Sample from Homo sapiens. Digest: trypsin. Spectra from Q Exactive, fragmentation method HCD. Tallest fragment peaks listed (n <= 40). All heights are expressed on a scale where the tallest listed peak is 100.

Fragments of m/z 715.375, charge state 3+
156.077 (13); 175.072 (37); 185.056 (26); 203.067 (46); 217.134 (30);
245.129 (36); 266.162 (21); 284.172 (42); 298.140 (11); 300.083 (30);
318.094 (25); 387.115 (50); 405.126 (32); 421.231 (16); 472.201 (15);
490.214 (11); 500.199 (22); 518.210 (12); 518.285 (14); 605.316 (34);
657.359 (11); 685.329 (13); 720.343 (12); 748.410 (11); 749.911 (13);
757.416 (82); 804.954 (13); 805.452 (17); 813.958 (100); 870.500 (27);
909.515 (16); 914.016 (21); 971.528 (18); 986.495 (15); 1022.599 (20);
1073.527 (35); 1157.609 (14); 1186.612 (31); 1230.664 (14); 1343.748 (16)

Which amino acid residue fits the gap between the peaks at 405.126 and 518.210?
The gap is 113.084, which matches leucine or isoleucine (L/I), residue mass 113.084.

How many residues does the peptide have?
Peptide length = 19 residues.

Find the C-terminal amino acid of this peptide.
K, that is, lysine.

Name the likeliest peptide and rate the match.
DSDSLLSLRPLNIDSPHHK
Reliability: 99%

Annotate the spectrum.
- y_2, 284.172
- y_3, 421.231
- y_4, 518.285
- y_5, 605.316
- y_6, 720.343
- y_10, 1157.609
- y_11(2+), 657.359
- y_13(2+), 757.416
- y_14(2+), 813.958
- y_15(2+), 870.500
- y_16(2+), 914.016
- y_17(2+), 971.528
- b_2, 203.067
- b_3, 318.094
- b_4, 405.126
- b_5, 518.210
- y_2-H2O, 266.162
- y_13-H2O(2+), 748.410
- y_14-H2O(2+), 804.954
- y_14-NH3(2+), 805.452
- b_2-H2O, 185.056
- b_3-H2O, 300.083
- b_4-H2O, 387.115
- b_5-H2O, 500.199
- a_2, 175.072
- a_5, 490.214

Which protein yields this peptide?
Beta-crystallin B3 (CRYBB3, P26998), residues 97 to 115.

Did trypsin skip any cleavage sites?
Count: 0.